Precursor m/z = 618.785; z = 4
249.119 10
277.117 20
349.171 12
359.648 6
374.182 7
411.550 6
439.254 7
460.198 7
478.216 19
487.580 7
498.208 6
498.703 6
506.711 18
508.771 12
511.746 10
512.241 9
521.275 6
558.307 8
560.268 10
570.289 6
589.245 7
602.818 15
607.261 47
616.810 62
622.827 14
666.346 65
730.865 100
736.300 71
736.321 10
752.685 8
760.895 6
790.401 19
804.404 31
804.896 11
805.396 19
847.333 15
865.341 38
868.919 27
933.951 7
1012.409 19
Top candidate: SEGAQANRHAPLVEFEEEESDK (near certain, 99%)
Modified residues: none
Calculated mass: 2471.1201 Da
Backbone bonds with an ion: 11 of 21
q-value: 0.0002
Observed mass: 2471.111 Da
Order taken from the database: S1-E2, G3-A10, S20-K22
Peak assignments: internal-EF at 277.117, y3 at 349.171, y6-H2O^2+ at 359.648, b12^3+ at 411.550, internal-PLVE at 439.254, y4-H2O at 460.198, y4 at 478.216, b14^3+ at 487.580, y8^2+ at 506.711, b10^2+ at 511.746, b11^2+ at 560.268, y5-H2O at 589.245, y5 at 607.261, b12^2+ at 616.810, b13^2+ at 666.346, b14^2+ at 730.865, y6 at 736.300, y20^3+ at 752.685, b15^2+ at 804.404, y7-H2O at 847.333, y7 at 865.341, b16^2+ at 868.919, y8 at 1012.409

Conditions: organism=Mus musculus. The study builds a DIA-MS peptidomics workflow for mouse plasma, using organ-derived peptides to make empirical spectral libraries. Peptide extracts from plasma and eleven organs were acquired by DDA and DIA, used to build libraries, and then applied to plasma DIA data. Experimental condition: material: kidney; extract: endogenous peptide extract. Digestion protocol: none (no protease). Data acquired on timsTOF HT.